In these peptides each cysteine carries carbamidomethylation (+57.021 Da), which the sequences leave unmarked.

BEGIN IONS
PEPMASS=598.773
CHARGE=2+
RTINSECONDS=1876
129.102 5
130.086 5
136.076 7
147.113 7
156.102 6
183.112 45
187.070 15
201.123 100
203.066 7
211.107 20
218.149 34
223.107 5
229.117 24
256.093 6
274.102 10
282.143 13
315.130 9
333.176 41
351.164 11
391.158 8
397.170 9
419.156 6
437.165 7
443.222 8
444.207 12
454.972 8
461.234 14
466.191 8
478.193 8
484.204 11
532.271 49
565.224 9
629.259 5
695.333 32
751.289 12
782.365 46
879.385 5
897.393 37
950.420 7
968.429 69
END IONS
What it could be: {"EVADSYAQN[Deamidated]AK": "98%"}
Molecular formula: C50H77N13O21 | Backbone bonds with an ion: 9 of 10 | From protein: STING ER exit protein (STEEP1, Q9H5V9) | Neutral mass: 1195.531 Da
Explained peaks: y1-H2O at 129.102, y1-NH3 at 130.086, immonium Y at 136.076, y1 at 147.113, int AD at 187.070, a2 at 201.123, int DS at 203.066, b2-H2O at 211.107, y2 at 218.149, b2 at 229.117, int ADS-H2O at 256.093, int ADS at 274.102, b3-H2O at 282.143, int AQN[Deamidated] at 315.130, y3 at 333.176, b4-H2O at 397.170, int ADSY at 437.165, y4-H2O at 443.222, y4-NH3 at 444.207, y4 at 461.234, int YAQN[Deamidated] at 478.193, b5-H2O at 484.204, y5 at 532.271, y6 at 695.333, y7 at 782.365, y8-H2O at 879.385, y8 at 897.393, y9-H2O at 950.420, y9 at 968.429

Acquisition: Sample source (organism): Homo sapiens. Enzymatic digestion was performed using trypsin. For these spectra the fragmentation method was HCD.